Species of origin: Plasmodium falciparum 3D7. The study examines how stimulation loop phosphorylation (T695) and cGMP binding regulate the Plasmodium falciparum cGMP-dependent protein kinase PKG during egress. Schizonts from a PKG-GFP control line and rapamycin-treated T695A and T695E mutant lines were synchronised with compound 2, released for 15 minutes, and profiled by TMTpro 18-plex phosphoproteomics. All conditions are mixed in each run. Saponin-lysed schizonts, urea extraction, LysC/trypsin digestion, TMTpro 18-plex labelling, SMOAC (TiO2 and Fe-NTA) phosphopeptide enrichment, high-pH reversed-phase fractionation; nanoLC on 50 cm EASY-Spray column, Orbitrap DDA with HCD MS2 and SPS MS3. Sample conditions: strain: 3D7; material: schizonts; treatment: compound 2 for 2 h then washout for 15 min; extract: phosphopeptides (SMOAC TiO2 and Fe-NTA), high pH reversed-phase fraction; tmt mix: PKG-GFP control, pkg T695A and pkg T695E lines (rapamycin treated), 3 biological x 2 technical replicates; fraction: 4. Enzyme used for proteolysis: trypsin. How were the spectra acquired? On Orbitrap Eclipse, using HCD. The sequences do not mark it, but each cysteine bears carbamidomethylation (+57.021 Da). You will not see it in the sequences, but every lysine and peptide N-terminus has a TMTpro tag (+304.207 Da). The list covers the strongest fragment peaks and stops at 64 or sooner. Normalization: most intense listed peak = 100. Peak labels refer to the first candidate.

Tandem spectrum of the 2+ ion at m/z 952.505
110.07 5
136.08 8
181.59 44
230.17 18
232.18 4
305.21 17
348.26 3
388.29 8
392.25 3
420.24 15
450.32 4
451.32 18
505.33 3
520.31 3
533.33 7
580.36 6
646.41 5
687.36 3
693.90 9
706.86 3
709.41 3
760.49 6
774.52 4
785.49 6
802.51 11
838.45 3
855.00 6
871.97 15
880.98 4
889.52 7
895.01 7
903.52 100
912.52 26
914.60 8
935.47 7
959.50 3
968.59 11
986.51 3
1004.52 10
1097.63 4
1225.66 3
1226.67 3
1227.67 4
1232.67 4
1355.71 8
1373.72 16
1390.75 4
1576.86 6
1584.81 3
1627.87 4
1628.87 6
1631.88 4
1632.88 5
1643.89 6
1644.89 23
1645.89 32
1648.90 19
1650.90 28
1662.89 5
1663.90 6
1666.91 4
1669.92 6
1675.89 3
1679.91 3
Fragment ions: y1 at 451.32, y2 at 580.36, y3 at 709.41, y4 at 838.45, b1 at 420.24, b2 at 533.33, b3 at 646.41, b4 at 802.51, y6-H3PO4 at 1004.52, y9-H3PO4^2 at 693.90, b4-NH3 at 785.49, b6-H3PO4 at 968.59, b7-H3PO4 at 1097.63, b8-H3PO4 at 1226.67, b9-H3PO4 at 1355.71, a1 at 392.25, a2 at 505.33, a4 at 774.52, p-H3PO4^2 at 903.52, whole tag at 305.21, b8-H3PO4+i at 1227.67
Best match: DIIRPS(+79.97)EEEK [0.99]
Chemical formula: C67[13C]14H137N16[15N]4O29P
Calculated mass: 1902.9949 Da
Bond coverage: 8 of 9
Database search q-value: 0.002
From protein: ubiquitinyl hydrolase 1 (PF3D7_1408700, Q8IM09)
Protein positions: 1366-1375
Taxon: Plasmodium falciparum
Neutral mass: 1902.995 Da